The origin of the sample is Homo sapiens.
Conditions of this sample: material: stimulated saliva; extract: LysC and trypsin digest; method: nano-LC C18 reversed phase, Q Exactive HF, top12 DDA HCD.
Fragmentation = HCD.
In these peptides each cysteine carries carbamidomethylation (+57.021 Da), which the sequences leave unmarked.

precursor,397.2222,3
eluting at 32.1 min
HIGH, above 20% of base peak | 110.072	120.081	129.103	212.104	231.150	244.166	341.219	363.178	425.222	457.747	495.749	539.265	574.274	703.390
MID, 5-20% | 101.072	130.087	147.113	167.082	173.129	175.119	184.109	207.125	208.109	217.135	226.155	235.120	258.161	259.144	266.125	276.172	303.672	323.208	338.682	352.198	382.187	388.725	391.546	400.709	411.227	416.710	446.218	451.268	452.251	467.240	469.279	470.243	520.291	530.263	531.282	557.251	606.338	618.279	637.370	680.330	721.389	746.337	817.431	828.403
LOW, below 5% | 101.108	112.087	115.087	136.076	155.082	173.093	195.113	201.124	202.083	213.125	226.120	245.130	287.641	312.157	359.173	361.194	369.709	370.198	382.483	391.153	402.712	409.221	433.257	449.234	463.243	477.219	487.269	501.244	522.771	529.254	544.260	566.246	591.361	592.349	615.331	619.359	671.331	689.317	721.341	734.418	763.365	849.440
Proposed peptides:
#1 KFPNPHQPPK, 0.99
Calculated mass: 1188.6404 Da; Precursor mass error: +3.7 ppm; Cleavages seen: 9 of 9; Protein's organism: Homo sapiens; Neutral mass: 1188.645 Da
Ions assigned: imm Q = 101.072; a1 = 101.108; imm H = 110.072; imm F = 120.081; y1-H2O = 129.103; y1-NH3 = 130.087; y1 = 147.113; internal PN-CO = 184.109; internal PP = 195.113; internal PH-CO = 207.125; internal PN = 212.104; internal FP-CO = 217.135; internal QP = 226.120; y2-H2O = 226.155; internal PH = 235.120; y2 = 244.166; internal FP = 245.130; b2-H2O = 258.161; b2-NH3 = 259.144; internal HQ = 266.125; b2 = 276.172; y5++ = 303.672; y3-H2O = 323.208; y3 = 341.219; y6++ = 352.198; internal FPN = 359.173; b6++ = 361.194; internal PHQ = 363.178; prec-NH3+++ = 391.546; y7-NH3++ = 400.709; y7++ = 409.221; b7-NH3++ = 416.710; b7++ = 425.222; internal PNPH = 446.218; y8-NH3++ = 449.234; y4-H2O = 451.268; y4-NH3 = 452.251; y8++ = 457.747; y4 = 469.279; b4-NH3 = 470.243; internal NPHQ = 477.219; b4 = 487.269; y9-NH3++ = 522.771; y9++ = 531.282; internal PNPHQ = 574.274; y5 = 606.338; internal PNPHQP = 671.331; y6 = 703.390; y7 = 817.431; b7 = 849.440